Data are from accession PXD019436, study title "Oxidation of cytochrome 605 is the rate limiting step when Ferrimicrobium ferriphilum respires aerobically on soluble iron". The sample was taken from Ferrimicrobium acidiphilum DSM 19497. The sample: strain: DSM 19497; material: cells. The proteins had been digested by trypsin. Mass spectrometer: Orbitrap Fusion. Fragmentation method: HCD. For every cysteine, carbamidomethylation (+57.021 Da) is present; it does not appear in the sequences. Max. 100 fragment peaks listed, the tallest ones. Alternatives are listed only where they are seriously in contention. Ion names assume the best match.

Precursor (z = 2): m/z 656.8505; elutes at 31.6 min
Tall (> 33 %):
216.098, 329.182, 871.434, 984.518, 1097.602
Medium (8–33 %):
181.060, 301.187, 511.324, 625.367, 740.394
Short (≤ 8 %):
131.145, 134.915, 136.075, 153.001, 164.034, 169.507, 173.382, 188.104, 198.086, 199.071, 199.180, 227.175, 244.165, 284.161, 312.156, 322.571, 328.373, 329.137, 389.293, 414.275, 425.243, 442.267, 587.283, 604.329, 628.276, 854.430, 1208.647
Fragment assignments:
244.165 y2
301.187 y3
414.275 y4
511.324 y5
625.367 y6
740.394 y7
871.434 y8
984.518 y9
1097.602 y10
216.098 b2
329.182 b3
442.267 b4
284.161 y3-NH3
604.329 y11-H2O^2
198.086 b2-H2O
199.071 b2-NH3
312.156 b3-NH3
425.243 b4-NH3
188.104 a2
199.180 int LI-CO
227.175 int LI
Best hit: SQLIMDNPLGPK (prob. 99%)
Mods: none
Molecular formula: C57H97N15O18S
Calculated monoisotopic mass: 1311.6857 Da
Mass error: +0.6 ppm
Explained intensity: 93%
Cleavages seen: 9 of 11
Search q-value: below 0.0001
Measured neutral mass: 1311.686 Da
Stretches of unproven order: S1-Q2, P11-K12